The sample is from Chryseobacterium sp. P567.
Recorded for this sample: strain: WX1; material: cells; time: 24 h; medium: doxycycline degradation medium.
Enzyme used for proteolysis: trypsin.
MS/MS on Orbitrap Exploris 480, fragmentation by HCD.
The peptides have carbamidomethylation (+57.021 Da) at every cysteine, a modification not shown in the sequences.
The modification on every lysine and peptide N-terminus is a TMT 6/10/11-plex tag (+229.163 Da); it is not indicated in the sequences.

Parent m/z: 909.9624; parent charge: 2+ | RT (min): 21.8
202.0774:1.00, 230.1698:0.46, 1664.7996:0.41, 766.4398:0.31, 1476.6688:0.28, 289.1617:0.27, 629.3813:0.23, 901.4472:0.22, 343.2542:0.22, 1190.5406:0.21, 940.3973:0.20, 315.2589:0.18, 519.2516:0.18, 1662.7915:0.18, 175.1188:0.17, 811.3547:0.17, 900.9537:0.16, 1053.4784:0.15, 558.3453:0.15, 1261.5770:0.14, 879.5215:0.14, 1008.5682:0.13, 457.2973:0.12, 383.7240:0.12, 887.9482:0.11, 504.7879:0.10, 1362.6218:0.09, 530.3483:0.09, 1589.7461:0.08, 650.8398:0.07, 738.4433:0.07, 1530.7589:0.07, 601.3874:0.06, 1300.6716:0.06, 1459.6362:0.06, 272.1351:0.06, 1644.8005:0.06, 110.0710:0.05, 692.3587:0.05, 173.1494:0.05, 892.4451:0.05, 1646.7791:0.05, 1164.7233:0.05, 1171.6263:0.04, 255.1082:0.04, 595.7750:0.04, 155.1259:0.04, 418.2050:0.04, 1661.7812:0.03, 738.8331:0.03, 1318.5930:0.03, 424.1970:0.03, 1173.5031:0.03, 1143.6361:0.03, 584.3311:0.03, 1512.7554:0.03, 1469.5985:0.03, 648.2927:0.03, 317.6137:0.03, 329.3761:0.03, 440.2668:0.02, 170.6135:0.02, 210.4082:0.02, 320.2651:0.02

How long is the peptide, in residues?
A total of 13 residues.

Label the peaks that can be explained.
y1 (175.1188), y2 (289.1617), y3 (418.2050), y4 (519.2516), y5 (648.2927), y6 (811.3547), y7 (940.3973), y8 (1053.4784), y9 (1190.5406), y9++ (595.7750), y10 (1261.5770), y11 (1362.6218), y12 (1476.6688), y12++ (738.8331), b1 (343.2542), b2 (457.2973), b3 (558.3453), b4 (629.3813), b5 (766.4398), b6 (879.5215), b6++ (440.2668), b7 (1008.5682), b7++ (504.7879), b8 (1171.6263), b9 (1300.6716), b9++ (650.8398), b11 (1530.7589), b12 (1644.8005), y2-NH3 (272.1351), y9-NH3 (1173.5031), y12-NH3 (1459.6362), b10-H2O++ (692.3587), b11-H2O (1512.7554), a1 (315.2589), a3 (530.3483), a4 (601.3874), a5 (738.4433), a8 (1143.6361), precursor-H2O++ (900.9537), precursor-NH3++ (901.4472), H immonium (110.0710), cleaved tag (230.1698)

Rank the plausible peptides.
INTAHIEYETENR
P(correct): 99%

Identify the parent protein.
Elongation factor Tu (tuf, A0A0N0ZV85, Chryseobacterium indologenes), residues 63 to 75.

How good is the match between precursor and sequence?
theoretical_mz=909.9628; error=-0.5 ppm.

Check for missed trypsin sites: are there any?
There are none.

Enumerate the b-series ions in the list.
b1, b2, b3, b4, b5, b6, b7, b8, b9, b11 and b12.